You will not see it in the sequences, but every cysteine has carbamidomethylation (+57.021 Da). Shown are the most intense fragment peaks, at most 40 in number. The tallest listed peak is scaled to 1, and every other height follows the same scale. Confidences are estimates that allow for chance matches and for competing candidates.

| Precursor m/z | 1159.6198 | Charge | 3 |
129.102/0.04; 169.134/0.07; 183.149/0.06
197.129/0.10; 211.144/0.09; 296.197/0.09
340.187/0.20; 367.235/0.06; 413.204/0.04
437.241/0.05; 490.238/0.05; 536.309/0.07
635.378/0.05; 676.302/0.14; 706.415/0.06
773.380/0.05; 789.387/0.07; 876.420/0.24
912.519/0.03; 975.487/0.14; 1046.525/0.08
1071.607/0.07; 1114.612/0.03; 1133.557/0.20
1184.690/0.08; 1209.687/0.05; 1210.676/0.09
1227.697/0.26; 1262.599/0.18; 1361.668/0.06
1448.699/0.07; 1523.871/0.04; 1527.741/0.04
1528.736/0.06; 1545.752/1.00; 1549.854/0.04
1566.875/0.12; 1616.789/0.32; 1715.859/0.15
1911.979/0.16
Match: no reliable match
Neutral mass: 3475.838 Da

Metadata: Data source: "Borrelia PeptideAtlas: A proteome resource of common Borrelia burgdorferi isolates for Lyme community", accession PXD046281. The origin of the sample is Borreliella burgdorferi. Recorded for this sample: run type: fraction series; strain: B31-5A4; extract: total proteome, high pH reversed-phase fractionation; fraction: fraction 5.